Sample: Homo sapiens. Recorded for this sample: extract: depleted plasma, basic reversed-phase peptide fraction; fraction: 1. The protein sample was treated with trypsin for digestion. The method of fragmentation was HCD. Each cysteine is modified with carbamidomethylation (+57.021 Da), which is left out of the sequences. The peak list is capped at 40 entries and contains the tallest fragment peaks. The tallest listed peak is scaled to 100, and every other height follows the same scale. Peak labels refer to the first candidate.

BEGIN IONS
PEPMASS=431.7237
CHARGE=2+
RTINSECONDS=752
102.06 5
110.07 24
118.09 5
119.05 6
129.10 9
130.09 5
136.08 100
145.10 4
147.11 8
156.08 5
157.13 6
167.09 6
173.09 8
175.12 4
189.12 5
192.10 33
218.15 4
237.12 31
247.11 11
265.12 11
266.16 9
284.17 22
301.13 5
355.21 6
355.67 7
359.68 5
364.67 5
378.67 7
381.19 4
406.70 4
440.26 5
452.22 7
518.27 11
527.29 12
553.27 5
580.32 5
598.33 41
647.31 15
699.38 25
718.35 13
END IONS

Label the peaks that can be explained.
147.11 y_1 +K, 284.17 y_2 +H, 440.26 y_4 +GV, 527.29 y_5 +S, 598.33 y_6 +A, 699.38 y_7 +T, 265.12 b_2 +YT, 129.10 y_1-18, 130.09 y_1-17, 266.16 y_2-18, 580.32 y_6-18, 247.11 b_2-18, 237.12 a_2, 145.10 internal TA-28, 173.09 internal TA, 381.19 internal SGVH, 110.07 H immonium, 136.08 Y immonium

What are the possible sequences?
{"YTASGVHK": "very strong, 99%"}

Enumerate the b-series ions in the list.
b2.

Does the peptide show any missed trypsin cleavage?
No missed cleavages.